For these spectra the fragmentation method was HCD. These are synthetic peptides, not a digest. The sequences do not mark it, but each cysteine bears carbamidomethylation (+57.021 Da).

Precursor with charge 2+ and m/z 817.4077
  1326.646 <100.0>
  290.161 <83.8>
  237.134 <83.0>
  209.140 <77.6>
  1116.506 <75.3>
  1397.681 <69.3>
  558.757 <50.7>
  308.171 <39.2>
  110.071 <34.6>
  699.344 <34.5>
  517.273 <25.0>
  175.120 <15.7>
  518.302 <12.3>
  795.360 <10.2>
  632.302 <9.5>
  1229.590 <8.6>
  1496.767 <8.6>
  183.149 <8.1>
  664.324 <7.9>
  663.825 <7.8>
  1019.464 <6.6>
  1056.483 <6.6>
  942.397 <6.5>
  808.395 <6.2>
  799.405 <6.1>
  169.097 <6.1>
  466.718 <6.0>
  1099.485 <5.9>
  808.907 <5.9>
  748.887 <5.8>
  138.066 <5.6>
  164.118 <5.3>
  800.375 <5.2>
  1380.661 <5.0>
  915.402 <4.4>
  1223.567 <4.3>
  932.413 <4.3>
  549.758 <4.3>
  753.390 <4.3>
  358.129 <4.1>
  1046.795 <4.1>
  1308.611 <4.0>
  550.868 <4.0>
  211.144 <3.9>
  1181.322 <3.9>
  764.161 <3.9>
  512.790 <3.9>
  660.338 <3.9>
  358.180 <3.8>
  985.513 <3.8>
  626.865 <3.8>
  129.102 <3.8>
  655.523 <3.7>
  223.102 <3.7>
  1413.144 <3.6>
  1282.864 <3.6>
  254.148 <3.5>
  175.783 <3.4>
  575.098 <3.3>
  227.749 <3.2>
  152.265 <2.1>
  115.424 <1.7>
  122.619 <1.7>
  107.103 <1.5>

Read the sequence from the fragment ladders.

Precursor: m/z 817.4077; charge: 2+; neutral mass: 1632.801 Da.

In the y series, reading runs from the C-terminus and begins at water plus a proton (19.018):
y1 175.120: +156.102 = R
y 517.273: +342.153 = an open gap
y 632.302: +115.029 = D
y 795.360: +163.058 = Y
y 932.413: +137.053 = H
y 1019.464: +87.051 = S
y 1116.506: +97.042 = P
y 1229.590: +113.084 = L/I
y 1326.646: +97.056 = P
y 1397.681: +71.035 = A
y 1496.767: +99.086 = V
Subtract the last y ion from the whole peptide (MH+): 137.04 = H

b series, N-terminal residue first, counted from a proton (1.007):
b2 237.134: +236.127 = a mass that would fit H + V
b3 308.171: +71.037 = A
b5 518.302: +210.131 = a mass that would fit L/I + P

From these steps alone: HVAPLPSHYD<gap 342.153>R. I and L are not distinguished.

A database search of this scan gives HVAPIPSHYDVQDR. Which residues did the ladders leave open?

- VQD: calculated 342.154, observed 342.153
Total: 1632.801 Da calculated, 1632.801 Da from the precursor.

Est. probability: 99%
Peaks accounted for: 175.120 = y1, 517.273 = y4, 632.302 = y5, 795.360 = y6, 932.413 = y7, 466.718 = y7(2+), 1019.464 = y8, 1116.506 = y9, 558.757 = y9(2+), 1229.590 = y10, 1326.646 = y11, 663.825 = y11(2+), 1397.681 = y12, 699.344 = y12(2+), 1496.767 = y13, 748.887 = y13(2+), 237.134 = b2, 308.171 = b3, 518.302 = b5, 915.402 = y7-NH3, 1099.485 = y9-NH3, 549.758 = y9-H2O(2+), 1380.661 = y12-NH3, 290.161 = b3-H2O, 664.324 = b12-NH3(2+), 209.140 = a2, 808.395 = prec-H2O(2+), 169.097 = int(AP), 183.149 = int(PI-CO), 211.144 = int(PI), 110.071 = immonium H